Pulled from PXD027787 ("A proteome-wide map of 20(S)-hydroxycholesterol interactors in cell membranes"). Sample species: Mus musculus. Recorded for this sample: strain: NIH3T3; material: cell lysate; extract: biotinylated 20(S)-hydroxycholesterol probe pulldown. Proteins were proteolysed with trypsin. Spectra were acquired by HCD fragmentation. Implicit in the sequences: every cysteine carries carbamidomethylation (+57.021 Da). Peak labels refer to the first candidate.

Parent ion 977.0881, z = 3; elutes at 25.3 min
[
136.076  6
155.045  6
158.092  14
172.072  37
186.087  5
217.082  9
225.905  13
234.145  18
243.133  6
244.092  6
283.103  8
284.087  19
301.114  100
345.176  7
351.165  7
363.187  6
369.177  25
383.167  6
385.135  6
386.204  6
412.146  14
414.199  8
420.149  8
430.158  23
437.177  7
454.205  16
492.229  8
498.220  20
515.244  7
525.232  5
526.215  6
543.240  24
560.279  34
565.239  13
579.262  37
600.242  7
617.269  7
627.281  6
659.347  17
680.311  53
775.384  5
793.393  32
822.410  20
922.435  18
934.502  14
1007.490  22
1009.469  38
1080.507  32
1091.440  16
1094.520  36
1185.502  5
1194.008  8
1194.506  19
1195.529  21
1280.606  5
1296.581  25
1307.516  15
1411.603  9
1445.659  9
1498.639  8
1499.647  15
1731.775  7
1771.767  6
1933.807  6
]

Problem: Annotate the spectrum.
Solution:
234.15  y2
363.19  y3
492.23  y4
579.26  y5
680.31  y6
793.39  y7
922.44  y8
1009.47  y9
1080.51  y10
1195.53  y11
1296.58  y12
1411.60  y13
1498.64  y14
1933.81  y18
1194.01  y23(2+)
172.07  b2
301.11  b3
414.20  b4
543.24  b5
345.18  y3-H2O
775.38  y7-H2O
1185.50  y23-NH3(2+)
155.05  b2-NH3
283.10  b3-H2O
284.09  b3-NH3
525.23  b5-H2O
526.22  b5-NH3
386.20  a4
515.24  a5
158.09  internal-NA-CO
186.09  internal-NA
217.08  internal-DT
243.13  internal-EI
244.09  internal-NE
383.17  internal-PGNN
454.21  internal-PGNNA
617.27  internal-PGNNAY
136.08  imm Y
1194.51  y23(2+) M+1
1499.65  y14 M+1

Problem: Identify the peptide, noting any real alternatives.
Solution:
1) GNEIEPGNNAYGSQSDTDASELTSEESK (very strong)

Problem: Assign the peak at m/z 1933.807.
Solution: m/z 1933.807 is y18: the last 18 residues (YGSQSDTDASELTSEESK), charge 1+.

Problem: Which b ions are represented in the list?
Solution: b2, b3, b4 and b5.